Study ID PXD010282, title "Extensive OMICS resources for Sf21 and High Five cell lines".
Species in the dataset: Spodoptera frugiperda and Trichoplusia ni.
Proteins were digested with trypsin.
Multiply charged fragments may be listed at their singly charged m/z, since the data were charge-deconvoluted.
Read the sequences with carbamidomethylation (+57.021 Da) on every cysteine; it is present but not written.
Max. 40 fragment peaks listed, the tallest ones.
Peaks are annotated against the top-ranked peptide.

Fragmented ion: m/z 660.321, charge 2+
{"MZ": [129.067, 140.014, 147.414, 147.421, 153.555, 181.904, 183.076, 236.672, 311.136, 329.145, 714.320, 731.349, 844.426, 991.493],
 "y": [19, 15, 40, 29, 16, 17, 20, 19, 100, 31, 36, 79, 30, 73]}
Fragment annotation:
* 183.076 = b(2)-H2O
* 311.136 = b(3)-H2O
* 329.145 = b(3)
* 714.320 = y(6)-NH3
* 731.349 = y(6)
* 844.426 = y(7)
* 991.493 = y(8)
Peptide call: EAQFIQNNNNK
P(correct): 90%
Also possible: -
Modifications: none | Chemical formula: C55H86N18O20 | Share of listed intensity explained: 71% | Source protein: Centromere-associated protein E-like isoform X1 (LOC113507252, A0A7E5X0I2) | Taxon: Trichoplusia ni | Observed mass: 1318.627 Da